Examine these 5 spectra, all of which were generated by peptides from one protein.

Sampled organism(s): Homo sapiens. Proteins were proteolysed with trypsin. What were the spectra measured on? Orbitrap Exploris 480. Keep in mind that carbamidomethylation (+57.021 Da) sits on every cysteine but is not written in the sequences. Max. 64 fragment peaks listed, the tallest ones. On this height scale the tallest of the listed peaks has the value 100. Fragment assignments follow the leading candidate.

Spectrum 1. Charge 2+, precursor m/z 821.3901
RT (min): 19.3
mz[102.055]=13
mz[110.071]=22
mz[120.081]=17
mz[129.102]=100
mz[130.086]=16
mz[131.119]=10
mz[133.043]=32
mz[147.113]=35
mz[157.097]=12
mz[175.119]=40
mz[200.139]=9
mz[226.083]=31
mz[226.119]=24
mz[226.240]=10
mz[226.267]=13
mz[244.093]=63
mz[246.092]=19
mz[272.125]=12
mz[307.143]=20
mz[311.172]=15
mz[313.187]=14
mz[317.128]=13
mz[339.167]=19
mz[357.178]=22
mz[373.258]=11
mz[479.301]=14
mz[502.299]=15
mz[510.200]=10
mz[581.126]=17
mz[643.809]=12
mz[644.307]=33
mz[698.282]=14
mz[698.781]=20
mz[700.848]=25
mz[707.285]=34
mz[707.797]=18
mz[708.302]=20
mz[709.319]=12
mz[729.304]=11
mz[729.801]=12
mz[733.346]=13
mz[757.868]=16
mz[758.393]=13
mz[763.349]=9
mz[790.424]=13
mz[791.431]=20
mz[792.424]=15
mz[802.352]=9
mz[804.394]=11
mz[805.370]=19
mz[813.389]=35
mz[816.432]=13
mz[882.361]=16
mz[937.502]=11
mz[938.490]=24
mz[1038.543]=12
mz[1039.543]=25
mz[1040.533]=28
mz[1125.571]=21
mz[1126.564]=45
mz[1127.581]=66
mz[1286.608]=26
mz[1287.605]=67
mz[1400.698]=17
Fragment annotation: {"y1 +R": 175.119, "y3 +VV": 373.258, "y4 +E": 502.299, "y6 +CK": 790.424, "y7 +F": 937.502, "y8 +T": 1038.543, "y9 +S": 1125.571, "b2 +EN": 244.093, "b3 +L": 357.178, "b2-H2O": 226.083, "b3-H2O": 339.167, "a1": 102.055, "immonium F": 120.081, "immonium C(cam)": 133.043}
Proposed sequence: ENLCSTFCKEVVR
Estimated probability: 0.99
Also possible: none in contention

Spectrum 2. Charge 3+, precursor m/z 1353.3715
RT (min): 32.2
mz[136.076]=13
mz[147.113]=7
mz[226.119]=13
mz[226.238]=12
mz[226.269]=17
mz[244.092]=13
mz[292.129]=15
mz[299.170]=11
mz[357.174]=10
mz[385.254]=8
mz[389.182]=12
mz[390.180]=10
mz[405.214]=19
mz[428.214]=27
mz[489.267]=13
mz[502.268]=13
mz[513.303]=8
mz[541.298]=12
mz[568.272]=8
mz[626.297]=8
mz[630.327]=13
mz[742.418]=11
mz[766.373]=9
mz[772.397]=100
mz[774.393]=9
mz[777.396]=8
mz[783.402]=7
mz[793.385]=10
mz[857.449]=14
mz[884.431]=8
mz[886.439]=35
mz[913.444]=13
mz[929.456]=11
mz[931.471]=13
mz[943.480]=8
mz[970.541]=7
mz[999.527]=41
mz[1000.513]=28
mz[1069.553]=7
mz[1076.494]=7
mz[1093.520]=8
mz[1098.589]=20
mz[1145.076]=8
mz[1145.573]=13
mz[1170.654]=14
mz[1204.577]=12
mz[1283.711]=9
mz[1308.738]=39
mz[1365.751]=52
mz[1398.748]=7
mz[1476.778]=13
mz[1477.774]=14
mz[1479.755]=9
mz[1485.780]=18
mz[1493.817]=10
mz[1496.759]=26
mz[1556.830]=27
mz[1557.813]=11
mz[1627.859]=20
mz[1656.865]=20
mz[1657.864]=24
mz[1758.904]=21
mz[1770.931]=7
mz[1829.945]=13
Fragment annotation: {"y1 +K": 147.113, "y4 +DQV": 489.267, "y6 +PW": 772.397, "y7 +N": 886.439, "y8 +L": 999.527, "y9 +V": 1098.589, "y11 +PI": 1308.738, "y12 +G": 1365.751, "y13 +Q": 1493.817, "y14 +Y": 1656.865, "b3 +ALN": 299.170, "b4 +E": 428.214, "b5 +I": 541.298, "b7 +NQ": 783.402, "b9 +FY": 1093.520, "b12 +QKF": 1496.759, "b18^2+": 1145.076, "y13-NH3": 1476.778, "b7-NH3": 766.373, "b8-NH3": 913.444, "b9-NH3": 1076.494, "b10-NH3": 1204.577, "b12-NH3": 1479.755, "a5": 513.303, "int. PQ": 226.119, "int. NE": 244.092, "int. YQ": 292.129, "int. PQY": 389.182, "int. NQF": 390.180, "int. QYL": 405.214, "int. PQYL": 502.268, "int. PWDQV": 626.297, "int. PQYLQ": 630.327, "int. PQYLQY": 793.385, "immonium Y": 136.076, "b18^2+ isotope": 1145.573, "y13-NH3 isotope": 1477.774, "y14 isotope": 1657.864}
Proposed sequence: ALNEINQFYQKFPQYLQYLYQGPIVLNPWDQVK
Estimated probability: 0.99
Also possible: none in contention
Probable co-eluting peptide: VAGTWYSLAMAASDISLLDAQSAPLR (2+), giving y3 385.254, y7 742.418, y8 857.449, y11 1170.654, y15 1556.830, y16 1627.859, y17 1758.904, y18 1829.945

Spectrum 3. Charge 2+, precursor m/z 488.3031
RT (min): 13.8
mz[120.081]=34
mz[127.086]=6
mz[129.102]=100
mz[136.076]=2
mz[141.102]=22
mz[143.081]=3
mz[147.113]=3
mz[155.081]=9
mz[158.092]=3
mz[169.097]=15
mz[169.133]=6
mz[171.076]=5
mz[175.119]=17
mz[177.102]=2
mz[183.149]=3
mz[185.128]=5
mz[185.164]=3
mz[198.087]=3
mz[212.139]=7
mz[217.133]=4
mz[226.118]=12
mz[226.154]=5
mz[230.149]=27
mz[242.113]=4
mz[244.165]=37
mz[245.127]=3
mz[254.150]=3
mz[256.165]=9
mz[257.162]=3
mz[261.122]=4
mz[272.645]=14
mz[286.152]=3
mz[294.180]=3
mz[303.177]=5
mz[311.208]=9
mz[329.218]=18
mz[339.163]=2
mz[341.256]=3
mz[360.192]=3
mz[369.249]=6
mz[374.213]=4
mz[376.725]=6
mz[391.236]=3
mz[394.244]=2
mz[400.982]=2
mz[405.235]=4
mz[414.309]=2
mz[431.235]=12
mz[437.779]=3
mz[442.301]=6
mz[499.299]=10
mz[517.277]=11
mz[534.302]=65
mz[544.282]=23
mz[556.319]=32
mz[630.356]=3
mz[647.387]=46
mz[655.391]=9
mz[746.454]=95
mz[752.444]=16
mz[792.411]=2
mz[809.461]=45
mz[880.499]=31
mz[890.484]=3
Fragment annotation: {"y1 +R": 175.119, "y4 +PYV": 534.302, "y5 +I": 647.387, "y6 +V": 746.454, "y7^2+ +K": 437.779, "b2 +TK": 230.149, "b3 +V": 329.218, "b4 +I": 442.301, "y1-NH3": 158.092, "y2-NH3": 257.162, "y4-NH3": 517.277, "y5-NH3": 630.356, "b2-H2O": 212.139, "b3-H2O": 311.208, "a4": 414.309, "int. KVI": 341.256, "int. PYV": 360.192, "immonium Y": 136.076}
Proposed sequence: TKVIPYVR
Estimated probability: 0.99
Also possible: none in contention

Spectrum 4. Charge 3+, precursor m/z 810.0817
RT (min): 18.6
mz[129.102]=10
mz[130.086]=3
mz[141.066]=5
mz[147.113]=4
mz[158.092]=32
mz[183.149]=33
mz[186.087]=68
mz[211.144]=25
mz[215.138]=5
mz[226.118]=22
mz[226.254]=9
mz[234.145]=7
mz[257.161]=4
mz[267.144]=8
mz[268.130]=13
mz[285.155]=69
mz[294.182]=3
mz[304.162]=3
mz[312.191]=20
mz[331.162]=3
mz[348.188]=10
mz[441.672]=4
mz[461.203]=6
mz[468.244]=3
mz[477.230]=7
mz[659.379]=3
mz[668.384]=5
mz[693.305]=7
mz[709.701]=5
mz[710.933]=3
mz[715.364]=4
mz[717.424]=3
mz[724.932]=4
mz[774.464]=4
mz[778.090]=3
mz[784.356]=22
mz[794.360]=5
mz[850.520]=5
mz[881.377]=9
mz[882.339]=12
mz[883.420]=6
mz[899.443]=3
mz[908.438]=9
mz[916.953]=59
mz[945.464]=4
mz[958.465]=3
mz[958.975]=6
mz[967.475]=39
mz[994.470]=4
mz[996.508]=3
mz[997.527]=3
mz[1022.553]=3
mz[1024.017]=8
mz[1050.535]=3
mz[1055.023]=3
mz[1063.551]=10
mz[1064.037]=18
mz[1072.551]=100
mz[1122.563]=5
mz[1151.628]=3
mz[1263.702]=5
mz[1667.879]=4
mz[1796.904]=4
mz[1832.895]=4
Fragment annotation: {"y1 +K": 147.113, "y2 +S": 234.145, "y3 +N": 348.188, "y4 +E": 477.230, "y6 +SE": 693.305, "y8 +ST": 881.377, "y9 +L": 994.470, "y16": 1832.895, "y16^2+": 916.953, "y17^2+ +T": 967.475, "y18^2+ +I": 1024.017, "y19^2+ +P": 1072.551, "y19^3+": 715.364, "b2 +NA": 186.087, "b3 +V": 285.155, "y1-H2O": 129.102, "y1-NH3": 130.086, "y3-NH3": 331.162, "y16-NH3^2+": 908.438, "y17-H2O^2+": 958.465, "y19-NH3^2+": 1064.037, "b3-H2O": 267.144, "b3-NH3": 268.130, "a2": 158.092, "a3": 257.161, "int. PI-CO": 183.149, "int. PI": 211.144, "int. IT": 215.138, "int. PIT-H2O": 294.182, "int. PIT": 312.191, "y17-H2O^2+ isotope": 958.975}
Proposed sequence: NAVPITPTLNREQLSTSEENSK
Estimated probability: 0.99
Also possible: none in contention

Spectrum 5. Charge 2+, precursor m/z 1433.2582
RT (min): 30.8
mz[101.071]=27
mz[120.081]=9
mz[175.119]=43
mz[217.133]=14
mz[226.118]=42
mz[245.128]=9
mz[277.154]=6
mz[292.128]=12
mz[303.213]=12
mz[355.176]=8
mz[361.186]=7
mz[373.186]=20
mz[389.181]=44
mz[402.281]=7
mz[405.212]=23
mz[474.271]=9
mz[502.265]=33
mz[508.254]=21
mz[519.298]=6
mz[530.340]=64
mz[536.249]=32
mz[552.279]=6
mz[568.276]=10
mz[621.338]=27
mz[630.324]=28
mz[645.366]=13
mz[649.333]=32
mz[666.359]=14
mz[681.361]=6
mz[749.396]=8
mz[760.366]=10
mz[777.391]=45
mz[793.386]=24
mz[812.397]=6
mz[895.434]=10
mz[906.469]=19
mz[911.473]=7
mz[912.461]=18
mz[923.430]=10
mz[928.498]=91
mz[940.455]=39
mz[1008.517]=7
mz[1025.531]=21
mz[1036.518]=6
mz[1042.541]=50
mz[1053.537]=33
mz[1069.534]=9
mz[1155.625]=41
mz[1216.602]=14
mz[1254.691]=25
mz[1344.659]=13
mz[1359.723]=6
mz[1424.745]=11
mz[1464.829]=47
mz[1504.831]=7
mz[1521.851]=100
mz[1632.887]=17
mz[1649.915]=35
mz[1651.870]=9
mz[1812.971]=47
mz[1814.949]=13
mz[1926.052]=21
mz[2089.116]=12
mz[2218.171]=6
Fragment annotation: {"y1 +R": 175.119, "y2 +K": 303.213, "y3 +V": 402.281, "y4 +Q": 530.340, "y5 +D": 645.366, "y7 +PW": 928.498, "y8 +N": 1042.541, "y9 +L": 1155.625, "y10 +V": 1254.691, "y12 +PI": 1464.829, "y13 +G": 1521.851, "y14 +Q": 1649.915, "y15 +Y": 1812.971, "y16 +L": 1926.052, "y17 +Y": 2089.116, "y22^2+": 1359.723, "b2 +FP": 245.128, "b3 +Q": 373.186, "b4 +Y": 536.249, "b5 +L": 649.333, "b6 +Q": 777.391, "b7 +Y": 940.455, "b8 +L": 1053.537, "b9 +Y": 1216.602, "b10 +Q": 1344.659, "y7-NH3": 911.473, "y13-NH3": 1504.831, "y14-NH3": 1632.887, "b3-H2O": 355.176, "b6-NH3": 760.366, "b7-NH3": 923.430, "b8-NH3": 1036.518, "a2": 217.133, "a4": 508.254, "a5": 621.338, "a6": 749.396, "a7": 912.461, "parent-NH3^2+": 1424.745, "int. PQ": 226.118, "int. YL": 277.154, "int. QY": 292.128, "int. PQY": 389.181, "int. QYL": 405.212, "int. PQYL": 502.265, "int. YLQY": 568.276, "int. PQYLQ": 630.324, "int. PQYLQY": 793.386, "immonium Q": 101.071, "immonium F": 120.081}
Proposed sequence: FPQYLQYLYQGPIVLNPWDQVKR
Estimated probability: 0.99
Also possible: none in contention

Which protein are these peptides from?
Alpha-S2-casein (CSN1S2, P02663, Bos taurus).

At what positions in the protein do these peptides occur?
ENLCSTFCKEVVR (48-60), ALNEINQFYQKFPQYLQYLYQGPIVLNPWDQVK (96-128), FPQYLQYLYQGPIVLNPWDQVKR (107-129), NAVPITPTLNREQLSTSEENSK (130-151), TKVIPYVR (213-220).

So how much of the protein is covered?
The coverage comes to 77 of 222 residues, or 35%.